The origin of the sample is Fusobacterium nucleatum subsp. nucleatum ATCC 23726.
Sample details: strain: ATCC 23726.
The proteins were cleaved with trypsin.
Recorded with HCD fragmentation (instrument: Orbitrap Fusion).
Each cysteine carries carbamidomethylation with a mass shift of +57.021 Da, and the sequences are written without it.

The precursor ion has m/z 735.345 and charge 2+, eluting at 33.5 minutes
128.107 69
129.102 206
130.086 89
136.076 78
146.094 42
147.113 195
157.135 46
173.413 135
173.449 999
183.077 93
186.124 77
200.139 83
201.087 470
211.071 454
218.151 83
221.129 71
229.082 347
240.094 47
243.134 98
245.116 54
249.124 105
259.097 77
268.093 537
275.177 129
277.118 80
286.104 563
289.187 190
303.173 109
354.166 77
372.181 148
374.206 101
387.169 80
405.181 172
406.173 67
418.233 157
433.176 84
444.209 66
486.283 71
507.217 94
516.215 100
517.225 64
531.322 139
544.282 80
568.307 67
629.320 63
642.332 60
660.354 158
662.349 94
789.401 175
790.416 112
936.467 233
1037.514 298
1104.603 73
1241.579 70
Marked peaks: 286.104 -> b3 | 268.093 -> b3-H2O | 201.087 -> a2 | 211.071 -> b2-H2O | 229.082 -> b2 | 1037.514 -> y9 | 936.467 -> y8 | 129.102 -> y1-H2O | 147.113 -> y1 | 289.187 -> y3 | 789.401 -> y7 | 660.354 -> y6 | 418.233 -> y4 | 531.322 -> y5 | 249.124 -> internal FT | 516.215 -> b5-H2O | 243.134 -> internal EL | 130.086 -> y1-NH3 | 433.176 -> b4 | 200.139 -> y2-H2O | 218.151 -> y2 | 277.118 -> internal FE | 221.129 -> internal FT-CO
Sequence: (+26.02)-DSGFTFEELEAAK
Assignment confidence: high, 90%
Other possibilities: n/a
Modifications: an acetaldehyde adduct on the N-terminus
Calculated mass: 1468.6722 Da
Intensity explained: 58%
Protein: Glutamate dehydrogenase (gluD, D5RE87)
Residues the ladder does not order: D1-S2